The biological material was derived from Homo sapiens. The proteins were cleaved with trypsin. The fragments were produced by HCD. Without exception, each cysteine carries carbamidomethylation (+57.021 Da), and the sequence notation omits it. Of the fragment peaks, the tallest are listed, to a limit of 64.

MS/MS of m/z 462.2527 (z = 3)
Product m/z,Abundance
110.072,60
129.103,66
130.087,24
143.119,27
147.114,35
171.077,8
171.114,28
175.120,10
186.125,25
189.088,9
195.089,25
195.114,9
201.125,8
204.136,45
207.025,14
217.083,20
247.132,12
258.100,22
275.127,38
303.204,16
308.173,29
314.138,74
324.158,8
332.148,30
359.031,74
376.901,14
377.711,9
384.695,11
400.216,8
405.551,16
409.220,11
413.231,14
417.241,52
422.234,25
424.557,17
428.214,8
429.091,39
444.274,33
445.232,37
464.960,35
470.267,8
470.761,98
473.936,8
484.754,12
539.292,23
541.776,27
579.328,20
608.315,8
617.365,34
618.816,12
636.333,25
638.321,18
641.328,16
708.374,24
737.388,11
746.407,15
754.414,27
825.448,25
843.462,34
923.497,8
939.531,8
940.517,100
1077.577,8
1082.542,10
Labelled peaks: y9 940.517; y9++ 470.761; PQ[+0.9840]S internal 314.138; y1-H2O 129.103; H immonium 110.072; a4 417.241; y2 204.136; HH internal 275.127; b4 445.232; y1 147.114; y6 617.365; y8 843.462; GHH internal 332.148; b3 308.173; b2 171.114; a2 143.119; b10++ 541.776; y12++ 636.333; GH internal 195.089; y8++ 422.234; y2-H2O 186.125; y8-H2O 825.448; y1-NH3 130.087; y10++ 539.292; Q[+0.9840]S internal 217.083; PPQ[+0.9840]SLN internal 638.321; y12+++ 424.557; y11+++ 405.551; y3 303.204; y7 746.407; y8-H2O++ 413.231; b9++ 484.754; HH-CO internal 247.132; b7++ 384.695; b10 1082.542; Q[+0.9840]S-CO internal 189.088; PP internal 195.114; y9-NH3 923.497; PPQ[+0.9840] internal 324.158; y10 1077.577; SL internal 201.125; b8++ 428.214
Sequence: LGHHPPQ[+0.9840]SLNVGK (99%)
Calculated mass: 1383.7259 Da
Share of listed intensity explained: 74%
Cleavages seen: 12 of 12
Taxon: Homo sapiens
Neutral mass: 1383.736 Da
Order not fixed by the main ion series: none